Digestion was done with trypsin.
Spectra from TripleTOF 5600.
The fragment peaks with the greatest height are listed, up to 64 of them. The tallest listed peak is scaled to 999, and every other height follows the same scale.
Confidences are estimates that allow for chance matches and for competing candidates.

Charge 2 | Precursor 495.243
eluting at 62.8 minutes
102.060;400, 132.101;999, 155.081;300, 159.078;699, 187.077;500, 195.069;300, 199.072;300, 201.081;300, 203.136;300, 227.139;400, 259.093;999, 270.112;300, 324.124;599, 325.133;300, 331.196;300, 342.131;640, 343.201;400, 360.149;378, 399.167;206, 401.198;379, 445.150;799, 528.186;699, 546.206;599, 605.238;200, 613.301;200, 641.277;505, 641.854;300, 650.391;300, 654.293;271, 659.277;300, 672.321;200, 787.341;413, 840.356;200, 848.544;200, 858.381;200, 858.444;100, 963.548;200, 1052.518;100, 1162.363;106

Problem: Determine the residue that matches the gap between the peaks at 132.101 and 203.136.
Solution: The gap amounts to 71.035; the matching residue is alanine (A) at residue mass 71.037.

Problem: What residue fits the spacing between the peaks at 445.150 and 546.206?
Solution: Taking the difference yields 101.056, in agreement with threonine (T), residue mass 101.048.

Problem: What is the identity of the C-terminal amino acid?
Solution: Leucine or isoleucine, symbol L/I.

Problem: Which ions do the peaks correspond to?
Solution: y1 +L 132.101; y2 +A 203.136; y3 +Q 331.196; b4 445.150; b5 +T 546.206; b6 +L 659.277; b7 +Q 787.341; b8 +A 858.381; b5-H2O 528.186; b6-H2O 641.277; b8-H2O 840.356; a2 159.078

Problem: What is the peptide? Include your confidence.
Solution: DAEETLQAL, confident

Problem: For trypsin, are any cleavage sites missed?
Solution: Count: 0.

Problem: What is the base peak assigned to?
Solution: m/z 132.101 is assigned as y1, that is, the last residue (L), charge 1+.

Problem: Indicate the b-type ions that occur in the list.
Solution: b4, b5, b6, b7 and b8.